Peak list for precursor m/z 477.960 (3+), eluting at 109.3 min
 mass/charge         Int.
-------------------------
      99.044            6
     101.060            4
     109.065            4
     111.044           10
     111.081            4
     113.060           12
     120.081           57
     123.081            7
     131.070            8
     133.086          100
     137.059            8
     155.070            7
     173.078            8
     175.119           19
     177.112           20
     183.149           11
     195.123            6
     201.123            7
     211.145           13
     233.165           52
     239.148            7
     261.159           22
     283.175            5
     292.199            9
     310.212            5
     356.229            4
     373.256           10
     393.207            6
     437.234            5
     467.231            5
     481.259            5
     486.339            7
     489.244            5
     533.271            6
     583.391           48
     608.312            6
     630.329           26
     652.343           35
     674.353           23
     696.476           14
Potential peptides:
1. KKTKPIIFVSDR - 0.80
2. other - 0.20
Peaks accounted for: immonium F (120.081), y1 (175.119), b5(2+) (292.199), b4 (486.339), b5 (583.391), b6 (696.476)

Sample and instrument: The sample is from Homo sapiens. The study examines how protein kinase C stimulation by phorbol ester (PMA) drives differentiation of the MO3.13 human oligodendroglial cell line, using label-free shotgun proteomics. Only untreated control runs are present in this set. The sample: strain: MO3.13 oligodendroglial cell line; material: cells; treatment: untreated control; medium: DMEM high glucose with 10% FBS. The protein sample was treated with trypsin for digestion. Note that the data were acquired on Q Exactive with HCD fragmentation.